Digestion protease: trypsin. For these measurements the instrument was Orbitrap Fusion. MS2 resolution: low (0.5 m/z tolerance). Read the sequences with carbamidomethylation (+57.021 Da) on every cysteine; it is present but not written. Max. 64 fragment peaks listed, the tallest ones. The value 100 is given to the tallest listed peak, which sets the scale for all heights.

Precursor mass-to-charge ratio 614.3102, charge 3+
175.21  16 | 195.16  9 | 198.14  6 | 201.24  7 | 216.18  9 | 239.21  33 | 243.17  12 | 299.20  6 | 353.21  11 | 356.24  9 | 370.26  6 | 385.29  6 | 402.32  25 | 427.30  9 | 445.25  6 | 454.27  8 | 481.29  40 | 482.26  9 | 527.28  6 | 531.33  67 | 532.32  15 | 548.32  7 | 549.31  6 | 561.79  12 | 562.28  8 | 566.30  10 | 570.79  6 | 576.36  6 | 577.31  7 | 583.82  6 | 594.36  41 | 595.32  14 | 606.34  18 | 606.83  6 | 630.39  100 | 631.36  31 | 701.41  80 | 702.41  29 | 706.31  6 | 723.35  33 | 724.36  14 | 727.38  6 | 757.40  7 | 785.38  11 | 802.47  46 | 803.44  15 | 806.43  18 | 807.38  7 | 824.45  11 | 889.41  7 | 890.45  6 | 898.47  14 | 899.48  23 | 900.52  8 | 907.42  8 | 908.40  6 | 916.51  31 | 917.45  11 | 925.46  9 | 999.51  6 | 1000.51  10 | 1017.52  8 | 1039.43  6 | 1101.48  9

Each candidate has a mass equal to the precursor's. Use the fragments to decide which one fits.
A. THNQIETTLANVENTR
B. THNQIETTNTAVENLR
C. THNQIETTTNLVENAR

Candidate B, THNQIETTNTAVENLR.

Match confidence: high
Interpreted peaks:
* 175.21 = y1
* 402.32 = y3
* 531.33 = y4
* 630.39 = y5
* 701.41 = y6
* 802.47 = y7
* 916.51 = y8
* 1017.52 = y9
* 239.21 = b2
* 353.21 = b3
* 481.29 = b4
* 594.36 = b5
* 723.35 = b6
* 824.45 = b7
* 925.46 = b8
* 1039.43 = b9
* 570.79 = b10(2+)
* 606.34 = b11(2+)
* 385.29 = y3-17
* 785.38 = y7-17
* 899.48 = y8-17
* 1000.51 = y9-17
* 576.36 = b5-18
* 577.31 = b5-17
* 706.31 = b6-17
* 806.43 = b7-18
* 454.27 = b8-18(2+)
* 561.79 = b10-18(2+)
* 566.30 = a5
* 482.26 = b4 13C
* 532.32 = y4 13C
* 595.32 = b5 13C
* 631.36 = y5 13C
* 702.41 = y6 13C
* 724.36 = b6 13C
* 803.44 = y7 13C
* 900.52 = y8-17 13C
* 917.45 = y8 13C